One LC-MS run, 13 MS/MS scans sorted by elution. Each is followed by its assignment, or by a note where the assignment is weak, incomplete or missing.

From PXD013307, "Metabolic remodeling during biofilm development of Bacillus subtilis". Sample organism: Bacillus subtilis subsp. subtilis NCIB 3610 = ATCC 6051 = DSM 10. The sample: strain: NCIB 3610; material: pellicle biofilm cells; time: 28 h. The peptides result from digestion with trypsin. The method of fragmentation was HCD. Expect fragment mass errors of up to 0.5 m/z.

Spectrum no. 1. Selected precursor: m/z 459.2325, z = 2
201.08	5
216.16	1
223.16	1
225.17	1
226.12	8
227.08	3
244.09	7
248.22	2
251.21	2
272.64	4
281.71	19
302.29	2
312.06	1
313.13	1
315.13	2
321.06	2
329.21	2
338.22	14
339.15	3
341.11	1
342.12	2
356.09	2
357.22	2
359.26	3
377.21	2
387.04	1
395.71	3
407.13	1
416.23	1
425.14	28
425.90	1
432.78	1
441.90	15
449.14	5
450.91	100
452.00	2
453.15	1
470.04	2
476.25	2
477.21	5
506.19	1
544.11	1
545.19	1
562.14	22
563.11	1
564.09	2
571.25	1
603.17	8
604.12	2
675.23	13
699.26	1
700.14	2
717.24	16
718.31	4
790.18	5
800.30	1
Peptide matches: {"TVNPEETK": "secure, 98%"}
Mods: none
Intensity explained: 11%
Peak annotations:
717.24	y6
603.17	y5
201.08	b2
718.31	y6 isotope
700.14	y6-17
604.12	y5 isotope

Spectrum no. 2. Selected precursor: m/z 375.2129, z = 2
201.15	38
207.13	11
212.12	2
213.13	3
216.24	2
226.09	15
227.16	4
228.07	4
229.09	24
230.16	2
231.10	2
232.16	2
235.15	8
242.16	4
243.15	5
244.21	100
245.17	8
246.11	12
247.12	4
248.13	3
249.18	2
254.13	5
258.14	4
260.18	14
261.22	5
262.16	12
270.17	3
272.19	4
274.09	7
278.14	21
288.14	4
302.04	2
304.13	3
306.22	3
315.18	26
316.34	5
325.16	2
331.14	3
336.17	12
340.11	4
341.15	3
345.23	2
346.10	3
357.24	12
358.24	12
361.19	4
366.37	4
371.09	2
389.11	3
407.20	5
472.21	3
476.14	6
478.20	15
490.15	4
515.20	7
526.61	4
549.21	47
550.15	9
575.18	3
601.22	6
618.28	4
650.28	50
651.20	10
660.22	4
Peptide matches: {"VTAYAPK": "secure, 99%"}
Mods: none
Intensity explained: 52%
Peak annotations:
244.21	y2 or a3
650.28	y6
549.21	y5
201.15	b2
315.18	y3
226.09	y2-18
478.20	y4
651.20	y6 isotope
550.15	y5 isotope
254.13	b3-18
272.19	b3

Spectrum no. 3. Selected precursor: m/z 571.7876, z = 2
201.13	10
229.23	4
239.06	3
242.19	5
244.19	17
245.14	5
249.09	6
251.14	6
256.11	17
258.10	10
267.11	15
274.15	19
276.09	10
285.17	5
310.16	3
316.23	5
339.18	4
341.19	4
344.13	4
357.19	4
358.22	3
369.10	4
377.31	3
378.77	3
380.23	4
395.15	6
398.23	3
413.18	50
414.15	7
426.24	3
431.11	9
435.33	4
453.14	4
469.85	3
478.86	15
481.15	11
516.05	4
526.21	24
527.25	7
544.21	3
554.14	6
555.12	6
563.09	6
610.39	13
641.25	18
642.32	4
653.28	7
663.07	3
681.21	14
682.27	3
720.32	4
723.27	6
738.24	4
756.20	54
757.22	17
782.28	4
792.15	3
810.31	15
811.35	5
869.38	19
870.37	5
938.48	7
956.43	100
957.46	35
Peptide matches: {"SVSIDDIHEK": "secure, 99%"}
Mods: none
Intensity explained: 63%
Peak annotations:
956.43	y8
756.20	y6
413.18	y3
957.46	y8 isotope
526.21	y4
869.38	y7
274.15	b3
641.25	y5
757.22	y6 isotope
256.11	b3-18
478.86	y8(2+)
258.10	y2-18
276.09	y2
938.48	y8-18
527.25	y4 isotope
414.15	y3 isotope
395.15	y3-18
870.37	y7 isotope
738.24	y6-18
369.10	b4-18
642.32	y5 isotope

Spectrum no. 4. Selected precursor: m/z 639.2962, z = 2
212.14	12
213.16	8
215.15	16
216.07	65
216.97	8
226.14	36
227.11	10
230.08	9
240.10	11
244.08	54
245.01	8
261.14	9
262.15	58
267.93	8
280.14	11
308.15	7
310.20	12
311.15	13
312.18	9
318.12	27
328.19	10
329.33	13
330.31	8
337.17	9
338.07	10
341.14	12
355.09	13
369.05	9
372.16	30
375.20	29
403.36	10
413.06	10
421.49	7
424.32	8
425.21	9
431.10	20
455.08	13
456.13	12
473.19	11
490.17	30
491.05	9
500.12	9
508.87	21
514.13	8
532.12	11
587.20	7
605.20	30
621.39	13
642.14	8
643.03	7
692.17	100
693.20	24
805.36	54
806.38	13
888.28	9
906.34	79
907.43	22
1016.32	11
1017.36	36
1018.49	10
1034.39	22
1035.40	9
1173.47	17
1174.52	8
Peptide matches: {"NEQTLSDDIDK": "secure, 99%"}
Mods: none
Intensity explained: 61%
Peak annotations:
692.17	y6
906.34	y8
216.07	a2
262.15	y2
805.36	y7
244.08	b2
226.14	b2-18
372.16	b3
605.20	y5
490.17	y4
375.20	y3
693.20	y6 isotope
907.43	y8 isotope
1034.39	y9
806.38	y7 isotope
455.08	b4-18
355.09	b3-17
1016.32	b9
473.19	b4
403.36	y7(2+)
1035.40	y9 isotope
491.05	y4 isotope
587.20	y5-18

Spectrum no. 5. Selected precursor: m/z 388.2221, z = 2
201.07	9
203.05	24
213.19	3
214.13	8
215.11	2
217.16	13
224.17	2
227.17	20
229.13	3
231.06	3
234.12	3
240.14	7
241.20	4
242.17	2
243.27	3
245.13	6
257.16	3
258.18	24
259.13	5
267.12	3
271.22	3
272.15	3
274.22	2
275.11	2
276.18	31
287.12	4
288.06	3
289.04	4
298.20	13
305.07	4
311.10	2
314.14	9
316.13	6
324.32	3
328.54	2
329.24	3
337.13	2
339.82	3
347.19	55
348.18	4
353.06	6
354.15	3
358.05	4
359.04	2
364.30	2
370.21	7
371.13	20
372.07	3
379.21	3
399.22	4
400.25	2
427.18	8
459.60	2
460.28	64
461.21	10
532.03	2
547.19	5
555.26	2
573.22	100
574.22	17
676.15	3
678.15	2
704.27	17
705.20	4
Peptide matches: {"AMILAEK": "secure, 99%"}
Mods: none
Intensity explained: 61%
Peak annotations:
573.22	y5
460.28	y4
347.19	y3
276.18	y2
203.05	b2
258.18	y2-18
574.22	y5 isotope
704.27	y6
298.20	b3-18
461.21	y4 isotope
316.13	b3
705.20	y6 isotope

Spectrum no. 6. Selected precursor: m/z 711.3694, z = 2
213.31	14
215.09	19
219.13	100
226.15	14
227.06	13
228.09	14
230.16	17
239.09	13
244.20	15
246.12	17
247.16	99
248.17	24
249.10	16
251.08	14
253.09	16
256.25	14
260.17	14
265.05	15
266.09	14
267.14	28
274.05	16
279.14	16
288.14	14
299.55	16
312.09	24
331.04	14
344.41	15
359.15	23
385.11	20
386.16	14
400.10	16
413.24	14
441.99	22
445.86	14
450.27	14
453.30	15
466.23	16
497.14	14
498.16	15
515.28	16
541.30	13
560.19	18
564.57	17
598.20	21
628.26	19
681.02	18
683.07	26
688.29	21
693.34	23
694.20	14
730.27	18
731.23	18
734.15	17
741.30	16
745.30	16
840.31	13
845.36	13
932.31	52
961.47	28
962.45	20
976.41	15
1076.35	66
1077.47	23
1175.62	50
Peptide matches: {"[-17.0265]-QIADEHGIELSVK": "uncertain, 55%"}
Peak annotations:
441.99	y8(2+)
688.29	y6
734.15	b7
246.12	y2
745.30	y7
279.14	b3-17
976.41	b9
228.09	y2-18

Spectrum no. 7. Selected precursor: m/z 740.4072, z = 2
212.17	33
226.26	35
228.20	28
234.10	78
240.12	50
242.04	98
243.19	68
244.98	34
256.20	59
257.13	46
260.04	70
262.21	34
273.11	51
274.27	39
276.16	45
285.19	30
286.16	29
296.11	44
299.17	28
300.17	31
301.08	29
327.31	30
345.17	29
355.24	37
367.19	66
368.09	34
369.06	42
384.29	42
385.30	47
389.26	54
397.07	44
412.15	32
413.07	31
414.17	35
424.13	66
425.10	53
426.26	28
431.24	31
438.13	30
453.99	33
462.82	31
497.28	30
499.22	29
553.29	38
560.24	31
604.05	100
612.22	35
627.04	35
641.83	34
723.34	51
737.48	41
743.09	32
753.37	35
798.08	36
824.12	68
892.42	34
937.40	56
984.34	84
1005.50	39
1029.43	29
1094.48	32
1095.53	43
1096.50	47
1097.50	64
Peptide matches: {"LDREITYLLESK": "uncertain, 45%"}
Peak annotations:
234.10	y2
367.19	b3-18
385.30	b3
1095.53	y9
497.28	b4-17
345.17	y3-18

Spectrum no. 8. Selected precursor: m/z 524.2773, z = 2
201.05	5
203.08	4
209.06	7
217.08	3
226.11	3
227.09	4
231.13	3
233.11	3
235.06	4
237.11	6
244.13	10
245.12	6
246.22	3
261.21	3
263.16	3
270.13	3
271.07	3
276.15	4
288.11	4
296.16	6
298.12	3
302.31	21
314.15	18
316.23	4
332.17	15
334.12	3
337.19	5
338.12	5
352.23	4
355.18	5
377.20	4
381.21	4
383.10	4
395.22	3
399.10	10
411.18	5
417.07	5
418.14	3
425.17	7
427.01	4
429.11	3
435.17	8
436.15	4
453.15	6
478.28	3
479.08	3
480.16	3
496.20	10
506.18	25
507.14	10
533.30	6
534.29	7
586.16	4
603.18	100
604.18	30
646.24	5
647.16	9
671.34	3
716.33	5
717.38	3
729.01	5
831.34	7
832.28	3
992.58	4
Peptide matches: {"ESDIPAFLR": "secure, 99%"}
Mods: none
Intensity explained: 50%
Peak annotations:
603.18	y5
604.18	y5 isotope
506.18	y4
302.31	y5(2+)
332.17	b3
507.14	y4 isotope
435.17	y3
831.34	y7
716.33	y6
288.11	y2
427.01	b4-18
832.28	y7 isotope
217.08	b2
270.13	y2-18
717.38	y6 isotope

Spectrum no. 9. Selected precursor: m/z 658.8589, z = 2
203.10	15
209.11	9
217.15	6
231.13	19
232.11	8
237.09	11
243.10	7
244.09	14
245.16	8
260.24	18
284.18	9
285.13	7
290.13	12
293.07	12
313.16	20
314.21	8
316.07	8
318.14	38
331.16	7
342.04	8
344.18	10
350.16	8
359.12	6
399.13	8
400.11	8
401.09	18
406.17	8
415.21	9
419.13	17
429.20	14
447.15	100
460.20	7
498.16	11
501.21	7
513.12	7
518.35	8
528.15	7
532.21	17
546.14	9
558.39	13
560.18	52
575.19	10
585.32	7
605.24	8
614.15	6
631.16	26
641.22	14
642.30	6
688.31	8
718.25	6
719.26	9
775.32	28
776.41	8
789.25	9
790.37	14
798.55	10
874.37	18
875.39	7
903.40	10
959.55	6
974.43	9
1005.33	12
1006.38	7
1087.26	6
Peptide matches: {"VMIAIALSC[+57.0215]NPK": "probable, 90%"}
Mods: carbamidomethylation on C9
Intensity explained: 15%
Peak annotations:
231.13	b2
203.10	a2
244.09	y2
344.18	b3
415.21	b4
789.25	y7
605.24	y5
316.07	a3
518.35	y4
501.21	y4-17
528.15	b5
959.55	b9
718.25	y6

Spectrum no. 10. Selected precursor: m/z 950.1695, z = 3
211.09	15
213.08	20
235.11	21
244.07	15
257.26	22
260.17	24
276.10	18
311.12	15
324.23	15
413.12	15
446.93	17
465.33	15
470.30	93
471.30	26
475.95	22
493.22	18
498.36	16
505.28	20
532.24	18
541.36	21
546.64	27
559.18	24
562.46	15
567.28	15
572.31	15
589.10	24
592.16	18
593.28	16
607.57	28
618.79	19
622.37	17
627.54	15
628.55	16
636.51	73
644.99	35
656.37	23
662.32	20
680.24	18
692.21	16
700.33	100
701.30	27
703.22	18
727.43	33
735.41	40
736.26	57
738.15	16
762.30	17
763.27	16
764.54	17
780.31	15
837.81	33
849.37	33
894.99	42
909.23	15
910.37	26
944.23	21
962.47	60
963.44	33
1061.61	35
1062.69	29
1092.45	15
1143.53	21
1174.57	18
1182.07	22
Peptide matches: {"FSSGLHHETFQQAFGLVLNQHPILK": "secure, 99%"}
Mods: none
Intensity explained: 43%
Peak annotations:
700.33	b12(2+)
470.30	y4
636.51	b11(2+)
962.47	y8
736.26	b13(2+)
735.41	y6
1061.61	y9
849.37	y7
963.44	y8 isotope
837.81	b15(2+)
1062.69	y9 isotope
471.30	y4 isotope
260.17	y2
1143.53	b10
235.11	b2
1174.57	y10
572.31	b10(2+)

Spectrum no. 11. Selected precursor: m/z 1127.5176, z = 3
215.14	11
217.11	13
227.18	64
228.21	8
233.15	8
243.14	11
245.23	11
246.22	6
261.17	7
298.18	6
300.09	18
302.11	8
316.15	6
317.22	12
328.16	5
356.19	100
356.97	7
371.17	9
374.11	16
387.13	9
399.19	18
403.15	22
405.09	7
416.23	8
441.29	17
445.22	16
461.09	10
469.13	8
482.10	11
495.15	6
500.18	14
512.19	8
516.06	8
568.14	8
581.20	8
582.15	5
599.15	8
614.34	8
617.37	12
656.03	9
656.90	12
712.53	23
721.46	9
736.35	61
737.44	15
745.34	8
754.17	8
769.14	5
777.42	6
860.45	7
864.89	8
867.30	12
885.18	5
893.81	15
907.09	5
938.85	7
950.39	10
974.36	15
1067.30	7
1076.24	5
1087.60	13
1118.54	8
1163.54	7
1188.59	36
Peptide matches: {"FLDTYSHM[+15.9949]DTITLTGEDIPFEAMPAYEEK": "probable, 90%"}
Mods: oxidation on M8
Intensity explained: 19%
Peak annotations:
736.35	y6
737.44	y6 isotope
867.30	y7
243.14	b2-18
721.46	b12(2+)
387.13	y3-18
233.15	a2
568.14	y4
614.34	b10(2+)
1067.30	y9
261.17	b2
405.09	y3

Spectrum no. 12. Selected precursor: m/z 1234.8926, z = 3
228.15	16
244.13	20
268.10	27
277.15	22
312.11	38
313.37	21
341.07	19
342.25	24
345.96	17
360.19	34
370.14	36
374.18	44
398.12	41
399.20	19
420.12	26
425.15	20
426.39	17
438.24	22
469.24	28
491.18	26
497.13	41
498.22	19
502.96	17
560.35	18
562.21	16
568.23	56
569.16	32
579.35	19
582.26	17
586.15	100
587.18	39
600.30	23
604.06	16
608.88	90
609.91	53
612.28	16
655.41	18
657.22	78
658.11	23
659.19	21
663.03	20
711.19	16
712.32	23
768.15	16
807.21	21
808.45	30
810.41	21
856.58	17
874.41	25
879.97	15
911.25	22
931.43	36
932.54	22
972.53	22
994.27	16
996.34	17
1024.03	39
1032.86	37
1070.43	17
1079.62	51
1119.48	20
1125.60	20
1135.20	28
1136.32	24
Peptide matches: {"[-17.0265]-QDFETAPGGWVASGTNNNWEWGVPSTGPNTAASGEK": "probable, 90%"}
Mods: cyclisation to pyroglutamate on the N-terminus
Intensity explained: 30%
Peak annotations:
586.15	b5-18 or b11(2+)
608.88	y13(2+)
657.22	b6-18
374.18	b3
931.43	y10
420.12	y4
491.18	y5
874.41	y9
658.11	b6-18 isotope
932.54	y10 isotope
1119.48	y12
560.35	y12(2+)
562.21	y6
604.06	b5

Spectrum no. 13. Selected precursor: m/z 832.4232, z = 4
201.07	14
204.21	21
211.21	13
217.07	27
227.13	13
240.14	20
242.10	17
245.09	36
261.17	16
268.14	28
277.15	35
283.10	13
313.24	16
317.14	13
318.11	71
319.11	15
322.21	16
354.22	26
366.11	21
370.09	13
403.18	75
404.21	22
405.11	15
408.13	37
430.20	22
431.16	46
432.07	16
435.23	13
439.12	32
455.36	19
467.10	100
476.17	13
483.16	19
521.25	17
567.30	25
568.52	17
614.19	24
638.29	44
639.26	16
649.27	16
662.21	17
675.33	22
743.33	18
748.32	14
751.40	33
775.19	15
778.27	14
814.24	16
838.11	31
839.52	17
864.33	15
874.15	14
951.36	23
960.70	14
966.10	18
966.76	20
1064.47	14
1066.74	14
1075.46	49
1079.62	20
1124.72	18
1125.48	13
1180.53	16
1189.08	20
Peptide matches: {"YPGIPFYLQVGNDDVHTTDDQSLIAHLLGK": "secure, 99%"}
Mods: none
Intensity explained: 34%
Peak annotations:
403.18	a4
318.11	b3
1075.46	y20(2+)
431.16	b4
638.29	y6
751.40	y7
567.30	y5
951.36	b8
430.20	y4
675.33	b6
1079.62	y10
1124.72	y21(2+) or b20(2+)
639.26	y6 isotope
261.17	b2
432.07	b4 isotope
317.14	y3